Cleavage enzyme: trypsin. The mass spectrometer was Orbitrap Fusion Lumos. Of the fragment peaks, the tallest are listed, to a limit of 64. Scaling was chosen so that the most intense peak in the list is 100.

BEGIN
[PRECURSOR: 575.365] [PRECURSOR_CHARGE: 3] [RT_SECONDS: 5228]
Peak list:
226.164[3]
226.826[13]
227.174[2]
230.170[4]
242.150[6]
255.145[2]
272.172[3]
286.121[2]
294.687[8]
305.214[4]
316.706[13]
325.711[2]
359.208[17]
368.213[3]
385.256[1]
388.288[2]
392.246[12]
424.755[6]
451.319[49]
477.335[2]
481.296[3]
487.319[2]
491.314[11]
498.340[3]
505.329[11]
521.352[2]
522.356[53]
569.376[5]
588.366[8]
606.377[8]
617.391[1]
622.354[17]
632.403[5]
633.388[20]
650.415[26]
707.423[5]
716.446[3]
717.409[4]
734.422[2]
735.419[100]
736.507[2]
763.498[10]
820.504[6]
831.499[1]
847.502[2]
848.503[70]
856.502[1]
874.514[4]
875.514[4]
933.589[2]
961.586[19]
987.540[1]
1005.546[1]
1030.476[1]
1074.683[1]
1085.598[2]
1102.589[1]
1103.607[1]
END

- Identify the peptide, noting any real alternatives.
  [+304.2071]-SLTELLLQAK[+304.2071]
P(correct): 0.99

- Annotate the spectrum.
  y1++ = 226.164, LL internal = 227.174, LQ internal = 242.150, cleaved tag = 305.214, y3++ = 325.711, b1 = 392.246, y1 = 451.319, a2 = 477.335, b2-H2O = 487.319, b2 = 505.329, y2 = 522.356, b3-H2O = 588.366, b3 = 606.377, y3-H2O = 632.403, y3-NH3 = 633.388, y3 = 650.415, a4 = 707.423, b4-H2O = 717.409, b4 = 735.419, y4 = 763.498, a5 = 820.504, b5 = 848.503, a6 = 933.589, b6 = 961.586

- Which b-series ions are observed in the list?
  b1, b2, b3, b4, b5 and b6.

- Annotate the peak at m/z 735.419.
  Peak m/z 735.419 -> b4: the first 4 residues (SLTE), charge 1+.

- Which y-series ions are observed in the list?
  y1, y2, y3 and y4.